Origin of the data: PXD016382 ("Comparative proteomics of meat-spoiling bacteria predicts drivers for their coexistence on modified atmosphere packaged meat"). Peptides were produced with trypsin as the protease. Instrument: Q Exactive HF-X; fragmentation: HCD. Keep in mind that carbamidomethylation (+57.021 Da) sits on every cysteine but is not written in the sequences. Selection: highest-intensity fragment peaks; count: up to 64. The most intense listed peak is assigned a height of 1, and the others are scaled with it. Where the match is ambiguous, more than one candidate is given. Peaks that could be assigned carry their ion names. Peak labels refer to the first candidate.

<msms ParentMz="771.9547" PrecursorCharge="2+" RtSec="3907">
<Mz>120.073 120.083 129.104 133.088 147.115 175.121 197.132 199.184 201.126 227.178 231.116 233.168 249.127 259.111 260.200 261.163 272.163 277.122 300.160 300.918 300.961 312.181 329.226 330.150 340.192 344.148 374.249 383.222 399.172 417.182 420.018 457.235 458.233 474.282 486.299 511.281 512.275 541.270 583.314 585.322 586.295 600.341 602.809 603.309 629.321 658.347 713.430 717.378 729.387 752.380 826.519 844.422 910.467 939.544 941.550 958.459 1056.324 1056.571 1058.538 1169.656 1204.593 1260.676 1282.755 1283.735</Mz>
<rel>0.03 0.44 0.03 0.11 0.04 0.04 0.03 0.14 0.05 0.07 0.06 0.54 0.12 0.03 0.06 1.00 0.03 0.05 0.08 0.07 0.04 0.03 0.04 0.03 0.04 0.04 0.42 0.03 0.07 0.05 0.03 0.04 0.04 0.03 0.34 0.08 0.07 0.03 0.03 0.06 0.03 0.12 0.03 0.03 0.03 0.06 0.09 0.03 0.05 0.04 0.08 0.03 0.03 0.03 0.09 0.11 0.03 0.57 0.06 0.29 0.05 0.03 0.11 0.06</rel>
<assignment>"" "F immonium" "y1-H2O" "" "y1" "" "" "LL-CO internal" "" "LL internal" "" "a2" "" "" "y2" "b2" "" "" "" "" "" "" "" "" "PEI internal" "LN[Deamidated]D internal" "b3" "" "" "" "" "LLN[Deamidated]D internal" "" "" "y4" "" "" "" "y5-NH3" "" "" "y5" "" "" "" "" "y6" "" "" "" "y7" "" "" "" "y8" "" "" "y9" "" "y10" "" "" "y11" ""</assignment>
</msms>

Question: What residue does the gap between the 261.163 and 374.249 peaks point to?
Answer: The difference is 113.086, which corresponds to leucine or isoleucine (L/I), residue mass 113.084.

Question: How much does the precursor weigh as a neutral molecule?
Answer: Taking the proton mass 1.00728 off the m/z and then multiplying by 2 gives 1541.895 Da.

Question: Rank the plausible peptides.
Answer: LFLLN[Deamidated]DLLNPEIK (confidence 0.99)

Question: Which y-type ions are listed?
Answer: y1, y2, y4, y5, y6, y7, y8, y9, y10 and y11.